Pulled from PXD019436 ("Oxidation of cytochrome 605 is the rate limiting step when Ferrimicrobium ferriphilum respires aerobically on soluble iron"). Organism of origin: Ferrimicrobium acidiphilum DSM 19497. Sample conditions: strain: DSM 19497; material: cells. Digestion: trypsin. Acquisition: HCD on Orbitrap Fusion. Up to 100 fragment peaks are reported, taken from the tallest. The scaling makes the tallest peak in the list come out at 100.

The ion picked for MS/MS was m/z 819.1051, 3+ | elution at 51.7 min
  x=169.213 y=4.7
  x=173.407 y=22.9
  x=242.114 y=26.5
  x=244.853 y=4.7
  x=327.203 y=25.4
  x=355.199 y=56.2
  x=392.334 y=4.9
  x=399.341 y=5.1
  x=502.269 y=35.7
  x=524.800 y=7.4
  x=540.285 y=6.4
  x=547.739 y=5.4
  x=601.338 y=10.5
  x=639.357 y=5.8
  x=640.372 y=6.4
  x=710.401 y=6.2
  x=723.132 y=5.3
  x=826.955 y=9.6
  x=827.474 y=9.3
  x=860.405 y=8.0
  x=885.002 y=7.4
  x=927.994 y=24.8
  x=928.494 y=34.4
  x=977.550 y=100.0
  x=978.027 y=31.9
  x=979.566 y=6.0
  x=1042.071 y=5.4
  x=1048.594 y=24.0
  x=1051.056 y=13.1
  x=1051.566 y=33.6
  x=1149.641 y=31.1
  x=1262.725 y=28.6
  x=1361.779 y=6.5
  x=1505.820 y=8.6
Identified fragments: 540.29 [y5+], 639.36 [y6+ +V], 710.40 [y7+ +A], 977.55 [y10+ +PAV], 1048.59 [y11+ +A], 524.80 [y11++], 1149.64 [y12+ +T], 1262.73 [y13+ +L], 1361.78 [y14+ +V], 1505.82 [y16+ +GS], 826.96 [y17++ +F], 927.99 [y19++ +SD], 1051.06 [y21++ +FV], 242.11 [b2+ +[+27.9949]-VN], 355.20 [b3+ +I], 502.27 [b4+ +F], 601.34 [b5+ +V], 1042.07 [y21-H2O++], 327.20 [a3+], 928.49 [y19++ iso1]
Best candidate: [+27.9949]-VNIFVSDFGSVLTAPAVAVGQAHK (90%)
Chemical formula: C112H175N29O33 | Share of listed intensity explained: 75% | Cleavages seen: 14 of 23 | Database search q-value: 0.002 | Source protein: Leucine-specific-binding protein (livK, A0A0D8FQH3) | Position in protein: 117-140 | Precursor neutral mass: 2454.293 Da